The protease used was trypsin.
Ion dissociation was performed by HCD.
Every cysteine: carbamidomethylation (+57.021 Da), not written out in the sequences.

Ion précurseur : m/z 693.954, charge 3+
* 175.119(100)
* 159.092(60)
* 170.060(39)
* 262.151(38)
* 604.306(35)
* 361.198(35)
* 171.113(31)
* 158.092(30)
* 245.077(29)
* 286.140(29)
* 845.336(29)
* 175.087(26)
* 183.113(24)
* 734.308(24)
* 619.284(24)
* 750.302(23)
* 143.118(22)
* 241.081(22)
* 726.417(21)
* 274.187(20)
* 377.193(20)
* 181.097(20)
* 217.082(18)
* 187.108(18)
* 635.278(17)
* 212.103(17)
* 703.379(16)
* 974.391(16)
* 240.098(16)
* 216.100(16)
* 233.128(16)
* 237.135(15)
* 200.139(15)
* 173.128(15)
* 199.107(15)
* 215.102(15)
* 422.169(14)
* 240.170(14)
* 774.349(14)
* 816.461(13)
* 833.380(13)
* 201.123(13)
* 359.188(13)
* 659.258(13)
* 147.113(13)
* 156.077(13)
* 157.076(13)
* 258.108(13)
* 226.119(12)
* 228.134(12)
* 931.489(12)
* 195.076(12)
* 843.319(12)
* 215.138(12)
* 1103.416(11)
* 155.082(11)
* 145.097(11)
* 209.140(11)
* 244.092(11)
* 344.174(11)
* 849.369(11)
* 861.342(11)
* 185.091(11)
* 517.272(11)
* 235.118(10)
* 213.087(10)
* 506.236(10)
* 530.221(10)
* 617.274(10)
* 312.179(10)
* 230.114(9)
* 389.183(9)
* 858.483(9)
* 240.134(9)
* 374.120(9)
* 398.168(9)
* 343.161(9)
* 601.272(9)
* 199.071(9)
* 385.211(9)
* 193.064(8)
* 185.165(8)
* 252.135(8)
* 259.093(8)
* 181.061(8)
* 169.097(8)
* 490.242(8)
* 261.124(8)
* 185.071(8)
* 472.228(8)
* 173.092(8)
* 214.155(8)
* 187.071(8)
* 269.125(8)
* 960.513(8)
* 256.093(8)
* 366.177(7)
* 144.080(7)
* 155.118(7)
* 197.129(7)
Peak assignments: y1 = 175.119, immonium W = 159.092, y1-NH3 = 158.092, b6 = 845.336, y5 = 750.302, y2 = 377.193, y4 = 635.278, b7 = 974.391, b13-H2O^2 = 843.319, b8 = 1103.416, y6 = 849.369, y3 = 506.236, internal-REED = 530.221, y4-H2O = 617.274, internal-EED = 374.120, internal-QVD = 343.161, b4 = 601.272, b3 = 472.228
Best candidate: WEREEDEEQVDEEW[Oxidation]R
Estimated confidence: 0.55
Other candidates: something unlisted (prob. 0.45)
Observed mass: 2078.840 Da